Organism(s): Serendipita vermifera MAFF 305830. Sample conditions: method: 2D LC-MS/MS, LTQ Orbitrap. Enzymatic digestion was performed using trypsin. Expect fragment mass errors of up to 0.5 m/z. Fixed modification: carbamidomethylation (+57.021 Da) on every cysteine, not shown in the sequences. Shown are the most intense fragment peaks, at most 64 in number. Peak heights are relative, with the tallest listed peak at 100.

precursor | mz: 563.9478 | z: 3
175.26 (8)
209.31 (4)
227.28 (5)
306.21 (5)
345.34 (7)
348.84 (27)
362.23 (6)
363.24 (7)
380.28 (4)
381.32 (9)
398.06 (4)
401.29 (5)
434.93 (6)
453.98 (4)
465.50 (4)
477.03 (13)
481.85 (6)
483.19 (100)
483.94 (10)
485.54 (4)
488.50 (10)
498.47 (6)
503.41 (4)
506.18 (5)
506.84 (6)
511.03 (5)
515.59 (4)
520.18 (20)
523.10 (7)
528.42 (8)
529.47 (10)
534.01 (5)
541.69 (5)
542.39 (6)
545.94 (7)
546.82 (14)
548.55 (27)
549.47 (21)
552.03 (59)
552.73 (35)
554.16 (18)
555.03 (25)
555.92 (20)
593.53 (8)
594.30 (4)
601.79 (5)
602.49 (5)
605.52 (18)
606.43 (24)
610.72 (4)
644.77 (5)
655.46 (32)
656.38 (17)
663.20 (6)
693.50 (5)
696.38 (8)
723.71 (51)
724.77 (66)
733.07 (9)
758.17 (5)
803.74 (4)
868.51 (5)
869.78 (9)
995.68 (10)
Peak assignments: [(483.19, "y13^3+"), (723.71, "y13^2+"), (655.46, "y12^2+"), (548.55, "y10^2+"), (348.84, "y6^2+"), (488.50, "y4"), (381.32, "b3"), (696.38, "y6"), (175.26, "y1"), (434.93, "y8^2+"), (601.79, "b11^2+"), (868.51, "y8"), (401.29, "y3")]
Call: N[+0.9840]QHVNVQ[+0.9840]GDHASIIR (prob. 0.25) / NQHVN[+0.9840]VQ[+0.9840]GDHASIIR (prob. 0.25) / NQ[+0.9840]HVNVQ[+0.9840]GDHASIIR (prob. 0.20) / NQHVN[+0.9840]VQGDHASIIR via the M+1 peak (prob. 0.20)
From protein: beta-glucosidase (M408DRAFT_18815, A0A0C3BQT7)
Location: 352-366
Observed mass: 1688.822 Da